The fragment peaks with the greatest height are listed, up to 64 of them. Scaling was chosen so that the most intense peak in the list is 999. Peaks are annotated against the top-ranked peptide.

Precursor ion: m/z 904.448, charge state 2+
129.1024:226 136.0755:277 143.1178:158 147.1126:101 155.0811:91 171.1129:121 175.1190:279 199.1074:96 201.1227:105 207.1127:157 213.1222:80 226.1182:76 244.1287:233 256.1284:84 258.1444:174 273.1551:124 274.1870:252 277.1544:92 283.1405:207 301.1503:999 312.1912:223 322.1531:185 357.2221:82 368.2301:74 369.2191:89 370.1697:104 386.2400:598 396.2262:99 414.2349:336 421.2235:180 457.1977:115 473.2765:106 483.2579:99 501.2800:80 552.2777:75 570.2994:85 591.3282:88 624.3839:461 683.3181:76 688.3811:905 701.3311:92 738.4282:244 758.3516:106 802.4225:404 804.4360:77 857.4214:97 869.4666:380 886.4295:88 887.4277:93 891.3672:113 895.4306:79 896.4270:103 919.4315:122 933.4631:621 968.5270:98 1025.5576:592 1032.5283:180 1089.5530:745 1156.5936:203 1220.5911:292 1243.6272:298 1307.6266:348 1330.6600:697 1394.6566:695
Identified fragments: 143.1178 (int. GI-28), 155.0811 (int. PG), 171.1129 (int. GI), 175.1190 (y1), 201.1227 (int. IS), 226.1182 (b3-18), 244.1287 (b3), 258.1444 (int. GIS), 273.1551 (a4), 283.1405 (b4-18), 301.1503 (b4), 322.1531 (y2), 357.2221 (y3-64), 386.2400 (a5), 396.2262 (b5-18), 414.2349 (b5), 421.2235 (y3), 483.2579 (b6-18), 591.3282 (y5), 624.3839 (y6-64), 688.3811 (y6), 701.3311 (b8-18), 738.4282 (y7-64), 758.3516 (b9-18), 802.4225 (y7), 857.4214 (b10-18), 869.4666 (y8-64), 933.4631 (y8), 968.5270 (y9-64), 1025.5576 (y10-64), 1032.5283 (y9), 1089.5530 (y10), 1156.5936 (y11-64), 1220.5911 (y11), 1243.6272 (y12-64), 1307.6266 (y12), 1330.6600 (y13-64), 1394.6566 (y13)
Rank 1: SGVGISSMGVMNPGLVM[Oxidation]R [very high, 99%]
PTMs: oxidation on M17 | Elemental formula: C74H130N22O24S3 | Theoretical neutral mass: 1806.8790 Da | Intensity explained: 79% | Organism: Ectocarpus siliculosus

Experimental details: Species: Ectocarpus siliculosus. Sample conditions: strain: Ec32; material: histones from isolated nuclei; extract: acid-extracted histones, SDS-PAGE gel band, protease digest. enzyme=trypsin. Fragmentation was carried out by HCD, with Q Exactive HF-X as the instrument.